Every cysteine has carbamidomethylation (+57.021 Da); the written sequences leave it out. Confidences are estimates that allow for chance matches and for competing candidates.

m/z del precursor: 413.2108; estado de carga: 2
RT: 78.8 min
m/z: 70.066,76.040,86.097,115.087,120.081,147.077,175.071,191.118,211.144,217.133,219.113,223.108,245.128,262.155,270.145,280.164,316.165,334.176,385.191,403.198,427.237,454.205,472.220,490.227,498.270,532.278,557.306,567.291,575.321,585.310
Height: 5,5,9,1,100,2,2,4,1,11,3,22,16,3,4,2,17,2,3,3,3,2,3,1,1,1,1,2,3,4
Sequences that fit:
  FAPSFEK: 0.50
  something else: 0.50
Observed mass: 824.407 Da
Peak identities:
- imm(P), 70.066
- imm(F), 120.081
- a2, 191.118
- b2, 219.113
- b3, 316.165
- b4-18, 385.191
- b4, 403.198

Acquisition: Sampled organism(s): Sordaria macrospora. Experimental condition: strain: R19027 (wild type); genotype: wild type; genome: PRJNA391581; material: mycelium; time: 7 days; medium: BMM liquid medium; method: trypsin digestion, pH 8. Proteolytic enzyme: trypsin.